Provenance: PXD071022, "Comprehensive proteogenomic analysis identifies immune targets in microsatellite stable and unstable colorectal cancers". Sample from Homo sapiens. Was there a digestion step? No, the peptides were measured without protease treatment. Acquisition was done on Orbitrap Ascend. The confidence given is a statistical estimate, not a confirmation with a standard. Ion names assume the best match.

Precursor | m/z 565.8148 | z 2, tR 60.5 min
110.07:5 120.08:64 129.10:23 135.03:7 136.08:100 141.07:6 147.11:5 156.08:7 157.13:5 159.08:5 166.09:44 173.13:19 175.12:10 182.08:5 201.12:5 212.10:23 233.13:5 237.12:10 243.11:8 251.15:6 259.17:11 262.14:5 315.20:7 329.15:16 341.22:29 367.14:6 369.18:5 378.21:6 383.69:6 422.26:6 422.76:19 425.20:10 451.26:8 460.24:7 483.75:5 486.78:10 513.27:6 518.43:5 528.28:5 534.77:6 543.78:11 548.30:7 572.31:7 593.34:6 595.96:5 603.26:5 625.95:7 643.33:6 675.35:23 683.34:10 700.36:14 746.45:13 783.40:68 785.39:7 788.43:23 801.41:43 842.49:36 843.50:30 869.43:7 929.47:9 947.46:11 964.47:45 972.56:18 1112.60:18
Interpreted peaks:
147.11: y1+ +K
262.14: y2+ +D
425.20: y3+ +Y
675.35: y5+ +HI
788.43: y6+ +L
451.26: y7++ +L
972.56: y8+ +A
486.78: y8++
159.08: b2+ +GT
593.34: b6+
129.10: y1-H2O+
141.07: b2-H2O+
212.10: b3-H2O+
110.07: Imm-H
136.08: Imm-Y
Interpretation: GTALLHIYDK
Estimated probability: 99%
Alternatives: -
PTMs: none; Monoisotopic mass: 1129.6132 Da; Bonds covered: 8 of 9; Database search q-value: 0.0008; Protein match: von Willebrand factor A domain-containing protein 2 (VWA2, Q5GFL6); Measured neutral mass: 1129.615 Da